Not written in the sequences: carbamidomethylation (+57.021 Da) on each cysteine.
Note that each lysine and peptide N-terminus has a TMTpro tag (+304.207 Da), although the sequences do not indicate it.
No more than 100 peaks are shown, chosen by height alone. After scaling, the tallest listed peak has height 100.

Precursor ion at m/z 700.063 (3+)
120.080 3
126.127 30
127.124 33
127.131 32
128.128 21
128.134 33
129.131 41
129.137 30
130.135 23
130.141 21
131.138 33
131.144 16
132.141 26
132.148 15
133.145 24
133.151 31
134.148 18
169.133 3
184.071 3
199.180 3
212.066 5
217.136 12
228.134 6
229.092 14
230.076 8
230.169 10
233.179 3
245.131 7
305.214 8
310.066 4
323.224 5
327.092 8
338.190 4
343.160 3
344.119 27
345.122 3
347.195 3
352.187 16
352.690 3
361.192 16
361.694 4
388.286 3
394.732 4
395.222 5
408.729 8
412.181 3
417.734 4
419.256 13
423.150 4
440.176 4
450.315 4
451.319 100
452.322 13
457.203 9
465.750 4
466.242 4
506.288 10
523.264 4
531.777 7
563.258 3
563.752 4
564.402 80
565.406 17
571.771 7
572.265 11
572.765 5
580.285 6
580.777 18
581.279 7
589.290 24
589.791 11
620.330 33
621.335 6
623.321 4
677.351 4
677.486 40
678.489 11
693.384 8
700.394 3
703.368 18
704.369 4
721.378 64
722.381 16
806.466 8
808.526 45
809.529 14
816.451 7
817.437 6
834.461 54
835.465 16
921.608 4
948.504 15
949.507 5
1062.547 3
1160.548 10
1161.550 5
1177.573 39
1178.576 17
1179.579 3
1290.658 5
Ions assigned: 126.127 = reporter ion, 127.124 = reporter ion, 127.131 = reporter ion, 128.128 = reporter ion, 128.134 = reporter ion, 129.131 = reporter ion, 129.137 = reporter ion, 130.135 = reporter ion, 130.141 = reporter ion, 131.138 = reporter ion, 131.144 = reporter ion, 132.141 = reporter ion, 132.148 = reporter ion, 133.145 = reporter ion, 133.151 = reporter ion, 134.148 = reporter ion, 217.136 = int. IM-CO, 228.134 = int. LN, 229.092 = int. NN, 230.076 = int. ND, 245.131 = int. IM, 305.214 = intact tag, 343.160 = int. NDI, 344.119 = int. NND, 345.122 = int. NND isotope, 419.256 = b1, 451.319 = y1, 452.322 = y1 isotope, 457.203 = int. LNND, 506.288 = b2, 564.402 = y2, 565.406 = y2 isotope, 620.330 = b3, 621.335 = b3 isotope, 677.486 = y3, 678.489 = y3 isotope, 693.384 = a4, 703.368 = b4-H2O, 704.369 = b4-H2O isotope, 721.378 = b4, 722.381 = b4 isotope, 806.466 = a5, 808.526 = y4, 809.529 = y4 isotope, 816.451 = b5-H2O, 817.437 = b5-NH3, 834.461 = b5, 835.465 = b5 isotope, 921.608 = y5, 948.504 = b6, 949.507 = b6 isotope, 1062.547 = b7, 1160.548 = b8-NH3, 1161.550 = b8-NH3 isotope, 1177.573 = b8, 1178.576 = b8 isotope, 1179.579 = b8 2nd isotope, 1290.658 = b9
Top hit: NSNTLNNDIMLIK
ID confidence: 99%
Other possibilities: none close
Modifications: only the fixed ones | Share of listed intensity explained: 82% | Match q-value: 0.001 | Organism: Bos taurus | Termini: one end was not made by the enzyme | Order taken from the database: none

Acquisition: The sample was obtained from Homo sapiens. Digestion protease: trypsin. Fragmentation: HCD; instrument: Orbitrap Exploris 480.